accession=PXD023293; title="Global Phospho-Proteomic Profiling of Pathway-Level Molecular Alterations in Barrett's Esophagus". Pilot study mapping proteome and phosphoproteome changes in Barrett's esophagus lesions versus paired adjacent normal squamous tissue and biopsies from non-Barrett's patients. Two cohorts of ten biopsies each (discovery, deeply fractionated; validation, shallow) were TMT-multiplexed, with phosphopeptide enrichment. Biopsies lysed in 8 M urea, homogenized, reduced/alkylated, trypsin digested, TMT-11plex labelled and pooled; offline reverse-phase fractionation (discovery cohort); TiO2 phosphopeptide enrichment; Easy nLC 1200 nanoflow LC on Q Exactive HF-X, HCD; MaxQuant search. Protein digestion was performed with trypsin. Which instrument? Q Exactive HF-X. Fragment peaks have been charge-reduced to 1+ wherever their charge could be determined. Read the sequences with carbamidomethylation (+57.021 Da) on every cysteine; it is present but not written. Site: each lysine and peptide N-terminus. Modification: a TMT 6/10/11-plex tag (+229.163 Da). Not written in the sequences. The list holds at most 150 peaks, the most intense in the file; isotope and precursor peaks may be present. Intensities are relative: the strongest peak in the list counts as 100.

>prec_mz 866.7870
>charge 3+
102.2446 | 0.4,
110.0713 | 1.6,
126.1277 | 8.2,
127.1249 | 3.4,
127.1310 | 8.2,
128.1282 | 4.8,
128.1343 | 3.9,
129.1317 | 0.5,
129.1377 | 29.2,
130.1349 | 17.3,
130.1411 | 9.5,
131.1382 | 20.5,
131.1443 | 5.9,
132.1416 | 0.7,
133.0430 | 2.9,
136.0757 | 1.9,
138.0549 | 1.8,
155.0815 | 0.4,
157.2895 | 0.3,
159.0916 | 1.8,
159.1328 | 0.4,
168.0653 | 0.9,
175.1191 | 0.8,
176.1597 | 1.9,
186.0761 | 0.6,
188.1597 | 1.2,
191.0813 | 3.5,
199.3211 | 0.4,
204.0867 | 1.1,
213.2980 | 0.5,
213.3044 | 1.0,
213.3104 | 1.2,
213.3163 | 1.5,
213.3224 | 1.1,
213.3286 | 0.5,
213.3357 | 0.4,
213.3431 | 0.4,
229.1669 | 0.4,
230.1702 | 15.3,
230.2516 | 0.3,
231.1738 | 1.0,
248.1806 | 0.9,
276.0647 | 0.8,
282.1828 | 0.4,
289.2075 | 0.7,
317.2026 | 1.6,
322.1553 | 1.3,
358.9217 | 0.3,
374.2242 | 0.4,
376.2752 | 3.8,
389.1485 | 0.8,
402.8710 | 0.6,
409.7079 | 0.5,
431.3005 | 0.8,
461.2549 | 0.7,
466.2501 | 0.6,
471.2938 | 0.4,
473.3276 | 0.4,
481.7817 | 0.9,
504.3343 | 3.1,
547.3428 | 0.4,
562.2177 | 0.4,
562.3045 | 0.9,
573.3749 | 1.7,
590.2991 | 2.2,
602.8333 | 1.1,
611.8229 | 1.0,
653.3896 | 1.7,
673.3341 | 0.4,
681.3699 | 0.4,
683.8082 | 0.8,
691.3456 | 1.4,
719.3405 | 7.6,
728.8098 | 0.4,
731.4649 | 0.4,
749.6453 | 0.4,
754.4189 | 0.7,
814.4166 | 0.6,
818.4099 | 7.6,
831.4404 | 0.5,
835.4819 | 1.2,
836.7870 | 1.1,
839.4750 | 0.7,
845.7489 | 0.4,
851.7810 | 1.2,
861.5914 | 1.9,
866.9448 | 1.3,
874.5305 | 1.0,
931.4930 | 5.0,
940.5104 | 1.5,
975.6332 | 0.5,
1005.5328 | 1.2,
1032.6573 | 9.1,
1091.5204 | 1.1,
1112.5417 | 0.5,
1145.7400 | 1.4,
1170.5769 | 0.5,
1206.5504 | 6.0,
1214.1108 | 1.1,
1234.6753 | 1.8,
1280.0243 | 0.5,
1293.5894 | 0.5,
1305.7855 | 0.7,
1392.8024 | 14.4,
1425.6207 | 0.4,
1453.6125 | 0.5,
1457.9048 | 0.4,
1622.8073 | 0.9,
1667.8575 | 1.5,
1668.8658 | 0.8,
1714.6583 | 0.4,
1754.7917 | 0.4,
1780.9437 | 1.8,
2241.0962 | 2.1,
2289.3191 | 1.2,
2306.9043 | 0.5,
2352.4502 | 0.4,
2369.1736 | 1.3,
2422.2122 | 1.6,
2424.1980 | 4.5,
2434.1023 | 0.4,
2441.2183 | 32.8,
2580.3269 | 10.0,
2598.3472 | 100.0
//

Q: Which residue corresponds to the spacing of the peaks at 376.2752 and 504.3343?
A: Measured gap 128.0591 versus residue mass 128.0586: a match to glutamine (Q).

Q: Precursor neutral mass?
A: In daltons, 2597.339, from (m/z − 1.00728) × 3.

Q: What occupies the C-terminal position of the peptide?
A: Lysine (K).

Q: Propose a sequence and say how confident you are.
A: SGSEEVLCDSCIGNKQK, probability 99%

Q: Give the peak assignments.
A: 126.1277 reporter, 127.1249 reporter, 127.1310 reporter, 128.1282 reporter, 128.1343 reporter, 129.1317 reporter, 129.1377 reporter, 130.1349 reporter, 130.1411 reporter, 131.1382 reporter, 131.1443 reporter, 132.1416 reporter iso1, 133.0430 imm. C(cam), 230.1702 whole tag, 231.1738 whole tag iso1, 289.2075 a1, 317.2026 b1, 374.2242 b2, 376.2752 y1, 389.1485 int LCD, 431.3005 y3^2+, 461.2549 b3, 504.3343 y2, 562.3045 a4, 573.3749 y6^2+, 590.2991 b4, 653.3896 y7^2+, 691.3456 a5, 719.3405 b5, 754.4189 y9^2+, 818.4099 b6, 861.5914 y3, 931.4930 b7, 940.5104 y12^2+, 975.6332 y4, 1032.6573 y5, 1091.5204 b8, 1145.7400 y6, 1206.5504 b9, 1293.5894 b10, 1392.8024 y8, 1425.6207 a11, 1453.6125 b11, 1667.8575 y10, 1668.8658 y10 iso1, 1780.9437 y11, 2598.3472 p

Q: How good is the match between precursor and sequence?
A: -0.2 ppm, based on a calculated m/z of 866.7872.

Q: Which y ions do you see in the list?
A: y1, y2, y3, y4, y5, y6, y7, y8, y9, y10, y11 and y12.